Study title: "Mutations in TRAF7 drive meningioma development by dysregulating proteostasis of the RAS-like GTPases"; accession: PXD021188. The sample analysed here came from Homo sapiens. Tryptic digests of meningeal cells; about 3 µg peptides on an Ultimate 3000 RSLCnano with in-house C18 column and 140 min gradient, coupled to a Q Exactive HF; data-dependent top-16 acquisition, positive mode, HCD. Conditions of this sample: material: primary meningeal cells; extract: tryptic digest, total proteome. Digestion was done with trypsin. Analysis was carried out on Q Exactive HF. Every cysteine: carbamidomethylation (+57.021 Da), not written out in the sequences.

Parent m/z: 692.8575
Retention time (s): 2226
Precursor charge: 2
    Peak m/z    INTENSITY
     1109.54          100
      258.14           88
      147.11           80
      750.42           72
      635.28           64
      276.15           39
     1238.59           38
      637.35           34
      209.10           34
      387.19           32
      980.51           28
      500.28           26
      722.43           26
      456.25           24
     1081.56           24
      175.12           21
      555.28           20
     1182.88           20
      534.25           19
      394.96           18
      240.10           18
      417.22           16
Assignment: IRTEHLTEEEK
P(correct): 98%
PTMs: none
Explained intensity: 82%
Cleavages seen: 7 of 10
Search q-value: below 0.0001
Protein: Ankyrin repeat domain-containing protein 13A (ANKRD13A, Q8IZ07)
Order not shown by the fragments: I1-E4
Fragment annotation: 147.11 is y1; 276.15 is y2; 534.25 is y4; 635.28 is y5; 500.28 is b4; 637.35 is b5; 750.42 is b6; 980.51 is b8; 1109.54 is b9; 555.28 is b9^2+; 1238.59 is b10; 258.14 is y2-18; 387.19 is y3-18; 722.43 is a6; 1081.56 is a9